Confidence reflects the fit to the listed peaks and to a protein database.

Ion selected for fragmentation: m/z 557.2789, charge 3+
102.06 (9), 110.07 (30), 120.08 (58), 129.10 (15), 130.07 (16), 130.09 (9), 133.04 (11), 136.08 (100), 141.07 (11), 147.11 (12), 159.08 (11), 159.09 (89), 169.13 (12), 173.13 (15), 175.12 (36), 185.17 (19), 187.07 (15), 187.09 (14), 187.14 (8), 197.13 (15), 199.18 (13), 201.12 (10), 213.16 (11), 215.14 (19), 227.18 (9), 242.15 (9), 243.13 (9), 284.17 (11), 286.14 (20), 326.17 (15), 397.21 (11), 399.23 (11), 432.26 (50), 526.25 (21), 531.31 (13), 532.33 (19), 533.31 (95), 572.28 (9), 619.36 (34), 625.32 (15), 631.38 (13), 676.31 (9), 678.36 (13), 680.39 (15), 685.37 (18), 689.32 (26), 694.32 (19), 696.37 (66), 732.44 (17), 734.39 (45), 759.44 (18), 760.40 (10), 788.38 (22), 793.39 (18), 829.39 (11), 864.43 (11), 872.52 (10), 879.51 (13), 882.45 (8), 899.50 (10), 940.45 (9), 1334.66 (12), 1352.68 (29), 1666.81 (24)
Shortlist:
1. YPVEAEVWYTGSLR: good
Modifications: none
Elemental formula: C78H112N18O23
Theoretical neutral mass: 1668.8148 Da
Mass error: +0.1 ppm
Share of listed intensity explained: 43%
Bonds covered: 6 of 13
From protein: non-specific serine/threonine protein kinase (Tb09.160.4770, Q38ES8)
Protein positions: 257-270
Taxon: Trypanosoma brucei
Stretches of unproven order: Y1-E6, G11-L13
Labelled peaks: immonium E (102.06), immonium Y (136.08), immonium W (159.09), y1 (175.12), int. PVE (326.17), int. PVEA (397.21), y4 (432.26), int. PVEAE (526.25), y5 (533.31), int. PVEAEV (625.32), y6-H2O (678.36), b6 (689.32), y6 (696.37), b7 (788.38), y7-H2O (864.43), y7 (882.45)

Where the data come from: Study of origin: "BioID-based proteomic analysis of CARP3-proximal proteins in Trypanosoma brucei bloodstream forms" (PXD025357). Sample origin: Trypanosoma brucei. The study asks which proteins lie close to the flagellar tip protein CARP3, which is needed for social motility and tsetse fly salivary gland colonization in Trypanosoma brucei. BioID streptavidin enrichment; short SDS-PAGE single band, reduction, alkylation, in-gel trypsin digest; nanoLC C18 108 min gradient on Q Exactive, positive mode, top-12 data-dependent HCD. Sample details: material: cells; time: bloodstream form. Digested with trypsin. Spectrometer: Q Exactive. The peak lists were processed by MaxQuant, which moves fragments of known charge to their 1+ m/z.